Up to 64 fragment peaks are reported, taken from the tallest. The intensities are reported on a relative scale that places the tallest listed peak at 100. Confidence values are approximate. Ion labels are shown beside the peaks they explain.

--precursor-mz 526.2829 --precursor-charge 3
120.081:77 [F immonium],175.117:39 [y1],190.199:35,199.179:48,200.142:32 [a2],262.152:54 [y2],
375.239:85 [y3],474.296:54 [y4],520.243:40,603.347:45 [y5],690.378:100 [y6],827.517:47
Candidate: QVGFVGGIESEVISR
Certainty: 90%
Molecular formula: C69H113N19O23; Precursor mass error: +0.8 ppm; Protein match: Lipoprotein (SP_0845, A0A0H2UPF3); Location: 164-178; Organism: Streptococcus pneumoniae; Order not fixed by the main ion series: Q1-E9

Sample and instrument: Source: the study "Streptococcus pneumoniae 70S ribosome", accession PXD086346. The sample derives from Streptococcus pneumoniae TIGR4. The study checks for ribosomal protein bL27 and its N-terminal processing in purified 70S ribosomes of Streptococcus pneumoniae. Ribosomes from wild-type TIGR4 are compared with those from a TIGR4 mutant lacking the Prp protease, one run each. Digestion of the proteins employed trypsin. The mass spectrometer used for acquisition was Q Exactive HF.